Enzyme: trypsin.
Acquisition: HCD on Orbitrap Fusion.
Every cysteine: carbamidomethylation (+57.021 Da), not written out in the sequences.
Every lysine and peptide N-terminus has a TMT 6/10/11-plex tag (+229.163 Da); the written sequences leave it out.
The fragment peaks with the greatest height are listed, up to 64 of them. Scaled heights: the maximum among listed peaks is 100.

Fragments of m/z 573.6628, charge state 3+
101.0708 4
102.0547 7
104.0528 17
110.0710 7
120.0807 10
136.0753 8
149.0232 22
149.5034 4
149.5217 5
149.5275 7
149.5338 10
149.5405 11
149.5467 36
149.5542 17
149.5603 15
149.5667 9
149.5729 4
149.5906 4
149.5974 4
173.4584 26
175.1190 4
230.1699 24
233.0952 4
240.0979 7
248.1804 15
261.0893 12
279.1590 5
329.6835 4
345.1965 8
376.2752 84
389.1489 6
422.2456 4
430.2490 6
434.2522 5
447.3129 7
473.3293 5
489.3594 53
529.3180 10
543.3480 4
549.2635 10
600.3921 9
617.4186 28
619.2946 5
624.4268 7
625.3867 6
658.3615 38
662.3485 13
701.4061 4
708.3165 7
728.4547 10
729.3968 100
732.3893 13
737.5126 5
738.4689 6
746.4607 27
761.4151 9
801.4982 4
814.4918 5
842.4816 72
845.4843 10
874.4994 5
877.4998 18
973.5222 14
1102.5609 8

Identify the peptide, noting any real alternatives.
1. AEVEAIMEQLK - high, 99%

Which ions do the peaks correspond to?
101.0708 -> imm Q | 102.0547 -> imm E | 104.0528 -> imm M | 230.1699 -> cleaved tag | 233.0952 -> internal ME-CO | 261.0893 -> internal ME | 376.2752 -> y1 | 389.1489 -> internal MEQ | 430.2490 -> b2 | 489.3594 -> y2 | 529.3180 -> b3 | 600.3921 -> y3-NH3 | 617.4186 -> y3 | 658.3615 -> b4 | 701.4061 -> a5 | 728.4547 -> y4-H2O | 729.3968 -> b5 | 746.4607 -> y4 | 814.4918 -> a6 | 842.4816 -> b6 | 877.4998 -> y5 | 973.5222 -> b7 | 1102.5609 -> b8

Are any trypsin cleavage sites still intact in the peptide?
Zero.

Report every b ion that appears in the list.
b2, b3, b4, b5, b6, b7 and b8.